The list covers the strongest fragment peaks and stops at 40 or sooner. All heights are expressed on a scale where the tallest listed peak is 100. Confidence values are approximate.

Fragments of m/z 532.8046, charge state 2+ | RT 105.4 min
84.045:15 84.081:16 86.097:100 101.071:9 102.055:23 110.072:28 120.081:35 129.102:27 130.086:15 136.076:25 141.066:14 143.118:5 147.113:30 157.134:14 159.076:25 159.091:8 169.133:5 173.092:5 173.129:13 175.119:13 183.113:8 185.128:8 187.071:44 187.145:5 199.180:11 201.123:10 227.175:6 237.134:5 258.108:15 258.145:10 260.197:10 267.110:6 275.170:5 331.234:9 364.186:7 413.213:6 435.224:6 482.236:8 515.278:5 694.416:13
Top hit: GEALSYLALK
How sure: confident
Molecular formula: C49H81N11O15; Mass error: +3.1 ppm; Intensity explained: 70%; Backbone bonds with an ion: 6 of 9; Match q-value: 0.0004; Protein: E3 ubiquitin-protein ligase hecd-1 (hecd-1, V6CLA2); Location: 1074-1083; Precursor neutral mass: 1063.595 Da
Assignments:
84.045 15 E-H2O immonium
84.081 16 K-NH3 immonium
86.097 100 L/I immonium
101.071 9 ?
102.055 23 E immonium
110.072 28 ?
120.081 35 ?
129.102 27 y1-H2O
130.086 15 y1-NH3
136.076 25 Y immonium
141.066 14 ?
143.118 5 ?
147.113 30 y1
157.134 14 int(AL-CO)
159.076 25 a2
159.091 8 ?
169.133 5 ?
173.092 5 ?
173.129 13 int(LS-CO)
175.119 13 ?
183.113 8 int(LS-H2O)
185.128 8 int(AL)
187.071 44 b2
187.145 5 ?
199.180 11 ?
201.123 10 int(LS)
227.175 6 ?
237.134 5 ?
258.108 15 b3
258.145 10 ?
260.197 10 y2
267.110 6 ?
275.170 5 ?
331.234 9 y3
364.186 7 int(LSY)
413.213 6 ?
435.224 6 int(ALSY)
482.236 8 ?
515.278 5 ?
694.416 13 y6

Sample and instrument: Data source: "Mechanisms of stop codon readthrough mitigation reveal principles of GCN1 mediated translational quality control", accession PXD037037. Organisms in this study: Caenorhabditis elegans and Homo sapiens. Proteins were subjected to digestion with trypsin. Precursors were fragmented using HCD; instrument: Q Exactive HF.